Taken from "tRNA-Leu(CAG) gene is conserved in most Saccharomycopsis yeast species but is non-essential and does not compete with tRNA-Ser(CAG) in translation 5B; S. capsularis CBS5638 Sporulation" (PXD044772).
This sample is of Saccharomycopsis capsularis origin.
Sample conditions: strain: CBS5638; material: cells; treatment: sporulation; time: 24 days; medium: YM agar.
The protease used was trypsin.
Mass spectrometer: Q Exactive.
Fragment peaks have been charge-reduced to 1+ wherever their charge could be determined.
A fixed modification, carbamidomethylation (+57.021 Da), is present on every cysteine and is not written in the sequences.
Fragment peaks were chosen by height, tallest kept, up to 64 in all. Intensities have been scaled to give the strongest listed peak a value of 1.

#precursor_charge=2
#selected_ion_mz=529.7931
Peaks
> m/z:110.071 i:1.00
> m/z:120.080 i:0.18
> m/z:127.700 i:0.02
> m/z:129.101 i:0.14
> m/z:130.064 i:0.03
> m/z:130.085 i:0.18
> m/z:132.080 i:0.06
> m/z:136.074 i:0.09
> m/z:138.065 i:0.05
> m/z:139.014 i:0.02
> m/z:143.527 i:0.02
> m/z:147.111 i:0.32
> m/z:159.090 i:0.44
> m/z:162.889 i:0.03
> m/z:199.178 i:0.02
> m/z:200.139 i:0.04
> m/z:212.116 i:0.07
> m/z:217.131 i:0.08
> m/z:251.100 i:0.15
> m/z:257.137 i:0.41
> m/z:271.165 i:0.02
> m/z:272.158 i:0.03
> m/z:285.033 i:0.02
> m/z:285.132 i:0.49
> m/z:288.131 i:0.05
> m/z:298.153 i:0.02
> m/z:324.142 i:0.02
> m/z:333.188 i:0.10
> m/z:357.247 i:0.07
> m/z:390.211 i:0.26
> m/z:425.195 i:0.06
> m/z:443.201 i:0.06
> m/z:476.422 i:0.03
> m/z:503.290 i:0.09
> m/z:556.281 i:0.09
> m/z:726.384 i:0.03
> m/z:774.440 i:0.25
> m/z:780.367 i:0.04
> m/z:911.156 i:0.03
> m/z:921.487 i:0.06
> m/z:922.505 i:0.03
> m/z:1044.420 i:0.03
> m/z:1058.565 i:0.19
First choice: HFSAIIGWK
Reliability: near certain
Modified residues: none | Formula: C52H75N13O11 | Intensity explained: 79% | Bonds covered: 6 of 8 | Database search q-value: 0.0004
Ions assigned:
147.111  y1
333.188  y2
390.211  y3
503.290  y4
774.440  y7
285.132  b2
443.201  b4
556.281  b5
726.384  b7
129.101  y1-H2O
130.085  y1-NH3
425.195  b4-H2O
257.137  a2
1058.565  parent
272.158  int SAI
110.071  H immonium
120.080  F immonium
159.090  W immonium